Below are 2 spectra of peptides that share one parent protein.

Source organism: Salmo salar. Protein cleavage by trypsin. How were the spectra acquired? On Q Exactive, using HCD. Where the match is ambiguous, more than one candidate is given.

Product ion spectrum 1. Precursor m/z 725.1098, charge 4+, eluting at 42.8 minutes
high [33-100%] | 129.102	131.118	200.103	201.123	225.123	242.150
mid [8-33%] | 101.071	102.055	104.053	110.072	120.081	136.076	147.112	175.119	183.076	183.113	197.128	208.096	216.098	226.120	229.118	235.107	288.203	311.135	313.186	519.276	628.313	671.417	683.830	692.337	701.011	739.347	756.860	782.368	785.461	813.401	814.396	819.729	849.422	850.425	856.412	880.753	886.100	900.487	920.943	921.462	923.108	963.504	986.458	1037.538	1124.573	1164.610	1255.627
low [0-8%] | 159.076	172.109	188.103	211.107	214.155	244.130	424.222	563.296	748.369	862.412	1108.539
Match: LQAQLEDKMSQLEQMSHDNGNLVLR 0.99
Marked peaks: [(242.150, "b2"), (200.103, "internal QA"), (225.123, "b2-NH3"), (886.100, "y23³⁺"), (900.487, "y8"), (216.098, "internal SQ"), (175.119, "y1"), (313.186, "b3"), (519.276, "y9²⁺"), (785.461, "y7"), (1124.573, "y10"), (110.072, "imm(H)"), (101.071, "imm(Q)"), (756.860, "y13²⁺"), (920.943, "y16²⁺"), (986.458, "y17²⁺"), (819.729, "y21³⁺"), (288.203, "y2"), (1037.538, "y9"), (628.313, "y11²⁺"), (692.337, "y12²⁺"), (671.417, "y6"), (813.401, "y14²⁺"), (102.055, "imm(E)"), (683.830, "y12-NH3²⁺"), (1255.627, "y11"), (104.053, "imm(M)"), (188.103, "internal SQ-CO"), (214.155, "a2"), (424.222, "b4-NH3"), (862.412, "y22³⁺"), (172.109, "internal QA-CO"), (244.130, "internal DK")]

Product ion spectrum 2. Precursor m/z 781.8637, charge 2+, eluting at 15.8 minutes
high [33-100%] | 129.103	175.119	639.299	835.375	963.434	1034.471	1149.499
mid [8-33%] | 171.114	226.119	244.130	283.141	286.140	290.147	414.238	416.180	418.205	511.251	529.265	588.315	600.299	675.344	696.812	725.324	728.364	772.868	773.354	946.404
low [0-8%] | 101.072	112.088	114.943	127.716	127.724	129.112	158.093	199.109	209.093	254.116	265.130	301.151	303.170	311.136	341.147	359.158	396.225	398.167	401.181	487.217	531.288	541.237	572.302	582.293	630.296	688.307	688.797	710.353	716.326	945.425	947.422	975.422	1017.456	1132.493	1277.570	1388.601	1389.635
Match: LGDKDAQC(+57.02)SGLQDR 0.99
Marked peaks: [(175.119, "y1"), (1149.499, "y10"), (835.375, "y7"), (1034.471, "y9"), (963.434, "y8"), (639.299, "y11²⁺"), (675.344, "y6"), (529.265, "b5"), (725.324, "y13²⁺"), (244.130, "internal DK"), (588.315, "y5"), (511.251, "b5-H2O"), (600.299, "b6"), (696.812, "y12²⁺"), (286.140, "b3"), (772.868, "precursor-H2O²⁺"), (946.404, "y8-NH3"), (773.354, "precursor-NH3²⁺"), (728.364, "b7"), (418.205, "y3"), (290.147, "y2"), (416.180, "internal GDKD"), (171.114, "b2"), (414.238, "b4"), (301.151, "internal GDK"), (947.422, "a9"), (158.093, "y1-NH3"), (359.158, "internal DKD"), (112.088, "imm(R-NH3)"), (1388.601, "b13"), (129.112, "imm(R)"), (396.225, "b4-H2O"), (945.425, "y8-H2O"), (572.302, "a6"), (582.293, "b6-H2O"), (975.422, "b9"), (630.296, "y11-H2O²⁺"), (716.326, "y13-H2O²⁺"), (688.307, "y12-NH3²⁺"), (710.353, "b7-H2O"), (531.288, "y4"), (101.072, "imm(Q)"), (401.181, "y3-NH3")]

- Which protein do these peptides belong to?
  Leucine-rich repeat-containing protein DDB_G0290503 isoform X1 (LOC106569441, A0ABM3CUI0).